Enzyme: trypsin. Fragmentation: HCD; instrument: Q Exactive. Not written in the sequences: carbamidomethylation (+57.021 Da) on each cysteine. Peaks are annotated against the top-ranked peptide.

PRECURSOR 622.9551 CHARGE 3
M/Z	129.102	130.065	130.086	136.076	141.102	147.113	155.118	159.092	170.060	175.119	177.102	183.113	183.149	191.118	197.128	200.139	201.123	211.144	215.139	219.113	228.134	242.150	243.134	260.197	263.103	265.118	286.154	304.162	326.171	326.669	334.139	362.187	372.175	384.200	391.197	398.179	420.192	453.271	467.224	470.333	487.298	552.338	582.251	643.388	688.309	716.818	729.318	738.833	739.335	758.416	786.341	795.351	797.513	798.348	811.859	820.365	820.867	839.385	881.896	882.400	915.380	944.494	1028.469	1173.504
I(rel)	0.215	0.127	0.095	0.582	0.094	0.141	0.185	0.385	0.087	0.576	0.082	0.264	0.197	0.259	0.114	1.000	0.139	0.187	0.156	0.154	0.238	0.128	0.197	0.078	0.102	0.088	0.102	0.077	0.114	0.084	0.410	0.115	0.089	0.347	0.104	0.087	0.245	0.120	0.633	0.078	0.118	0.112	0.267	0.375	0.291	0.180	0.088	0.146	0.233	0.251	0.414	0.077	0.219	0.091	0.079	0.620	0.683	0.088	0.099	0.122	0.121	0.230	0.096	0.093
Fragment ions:
175.119: y1 +R
304.162: y2 +E
467.224: y3 +Y
582.251: y4 +D
729.318: y5 +F
786.341: y6 +G
915.380: y7 +E
1028.469: y8 +L
688.309: y11^2 +PLD(na)
738.833: y12^2 +T
820.365: y13^2 +Y
228.134: b2 +NL
391.197: b3 +Y
839.385: b7
286.154: y2-18
811.859: y13-17^2
200.139: a2
183.149: PL-28 internal
211.144: PL internal
215.139: LE-28 internal
243.134: LE internal
263.103: FD internal
265.118: YT internal
334.139: EGF internal
136.076: Imm-Y
739.335: y12^2+i
820.867: y13^2+i
Call: NLYTPLDLEGFDYER + a sodium ion in place of a proton (+21.982 Da) (site open), probability 90%
Protein match: Methylmalonyl-CoA mutase (Dia5BBH33_14380, A0A8D4UV13) | Residues: 34-48 | Measured neutral mass: 1865.843 Da